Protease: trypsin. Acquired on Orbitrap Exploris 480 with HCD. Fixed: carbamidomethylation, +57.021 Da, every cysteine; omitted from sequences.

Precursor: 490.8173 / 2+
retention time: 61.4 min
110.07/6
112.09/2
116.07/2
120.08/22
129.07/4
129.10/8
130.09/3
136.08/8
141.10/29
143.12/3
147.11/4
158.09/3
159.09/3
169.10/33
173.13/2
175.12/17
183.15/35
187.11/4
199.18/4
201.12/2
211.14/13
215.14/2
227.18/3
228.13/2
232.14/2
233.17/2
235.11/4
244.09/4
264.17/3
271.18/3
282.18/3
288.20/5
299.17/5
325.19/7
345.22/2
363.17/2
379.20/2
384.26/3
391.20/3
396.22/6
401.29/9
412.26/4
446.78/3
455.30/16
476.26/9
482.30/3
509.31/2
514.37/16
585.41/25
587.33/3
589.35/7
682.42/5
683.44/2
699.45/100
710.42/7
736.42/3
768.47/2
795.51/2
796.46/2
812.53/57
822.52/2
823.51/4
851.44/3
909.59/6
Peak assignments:
y1 +R 175.12
y2 +I 288.20
y3 +L 401.29
y4 +L 514.37
y5 +A 585.41
y6 +N 699.45
y7 +I 812.53
y8 +P 909.59
y8 2+ 455.30
b2 +AP 169.10
b3 +I 282.18
b4 +N 396.22
y1-NH3 158.09
y2-NH3 271.18
y3-NH3 384.26
y6-NH3 682.42
y7-NH3 795.51
y8-NH3 2+ 446.78
b3-H2O 264.17
b4-NH3 379.20
a2 141.10
p-NH3 2+ 482.30
int(PI-CO) 183.15
int(LL-CO) 199.18
int(PI) 211.14
int(LL) 227.18
int(IN) 228.13
int(INA) 299.17
int(PIN) 325.19
int(INAL) 412.26
int(PINAL) 509.31
imm. R-NH3 112.09
Putative peptide: APINALLIR (very strong, 99%)
Modifications: none
Calculated monoisotopic mass: 979.6179 Da
Share of listed intensity explained: 76%
Backbone bonds with an ion: 8 of 8
Measured neutral mass: 979.620 Da